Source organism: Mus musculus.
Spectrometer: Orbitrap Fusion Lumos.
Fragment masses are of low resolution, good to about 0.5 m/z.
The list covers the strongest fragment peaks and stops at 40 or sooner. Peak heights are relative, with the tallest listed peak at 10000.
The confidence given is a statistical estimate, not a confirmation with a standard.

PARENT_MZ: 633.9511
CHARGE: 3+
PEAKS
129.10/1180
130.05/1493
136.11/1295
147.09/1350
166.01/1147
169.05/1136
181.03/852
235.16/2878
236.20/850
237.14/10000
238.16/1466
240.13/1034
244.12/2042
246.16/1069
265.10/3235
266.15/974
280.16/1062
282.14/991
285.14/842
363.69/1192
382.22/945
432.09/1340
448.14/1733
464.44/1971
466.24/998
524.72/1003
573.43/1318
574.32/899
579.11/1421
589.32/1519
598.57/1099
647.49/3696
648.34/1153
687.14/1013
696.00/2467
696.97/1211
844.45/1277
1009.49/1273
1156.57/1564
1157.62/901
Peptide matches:
#1 TYFPHFDVS(ph)HGSAQVK (98%)
Mods: phosphorylation on S9 | Elemental formula: C84H119N22O27P | Share of listed intensity explained: 48% | Protein: Hemoglobin subunit alpha (Hba, P01942) | Protein positions: 42-57
Ion assignments: 129.10 -> y1-H2O; 130.05 -> y1-NH3; 136.11 -> immonium Y; 147.09 -> y1; 237.14 -> a2; 246.16 -> y2; 265.10 -> b2; 363.69 -> y7++; 589.32 -> y6; 647.49 -> y12-H3PO4++ or b10-H2O++; 696.00 -> y13-H3PO4++ or y12++; 1009.49 -> y10-H3PO4; 1156.57 -> y11-H3PO4 or b9-H2O